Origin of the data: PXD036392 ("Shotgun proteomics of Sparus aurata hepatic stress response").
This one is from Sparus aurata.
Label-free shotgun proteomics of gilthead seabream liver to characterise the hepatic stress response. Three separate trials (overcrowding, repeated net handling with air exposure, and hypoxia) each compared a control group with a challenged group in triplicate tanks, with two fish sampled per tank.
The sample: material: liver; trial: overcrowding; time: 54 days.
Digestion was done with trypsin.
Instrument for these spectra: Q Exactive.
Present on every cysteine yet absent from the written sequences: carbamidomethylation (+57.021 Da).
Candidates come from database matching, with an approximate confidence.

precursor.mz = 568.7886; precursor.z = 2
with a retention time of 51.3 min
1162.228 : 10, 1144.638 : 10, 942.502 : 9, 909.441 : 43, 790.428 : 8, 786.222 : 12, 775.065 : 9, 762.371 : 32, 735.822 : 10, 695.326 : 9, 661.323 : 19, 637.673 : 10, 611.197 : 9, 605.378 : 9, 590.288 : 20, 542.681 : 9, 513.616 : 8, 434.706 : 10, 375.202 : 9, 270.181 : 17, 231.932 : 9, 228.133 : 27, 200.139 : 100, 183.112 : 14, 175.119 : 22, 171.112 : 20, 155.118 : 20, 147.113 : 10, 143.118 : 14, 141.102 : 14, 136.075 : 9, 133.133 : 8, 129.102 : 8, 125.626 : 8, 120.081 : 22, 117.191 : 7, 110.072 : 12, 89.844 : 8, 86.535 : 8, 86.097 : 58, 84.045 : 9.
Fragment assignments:
84.045 → immonium E-H2O
86.097 → immonium L/I
120.081 → immonium F
175.119 → y1
200.139 → a2
228.133 → b2
375.202 → b3
590.288 → y5
661.323 → y6
762.371 → y7
909.441 → y8
Proposed sequence: NIFTAAQSER
Posterior probability: 99%
Not ruled out: none
Modifications: none
Elemental formula: C48H77N15O17
Calculated monoisotopic mass: 1135.5622 Da
Precursor mass error: +0.4 ppm
Backbone bonds with an ion: 5 of 9
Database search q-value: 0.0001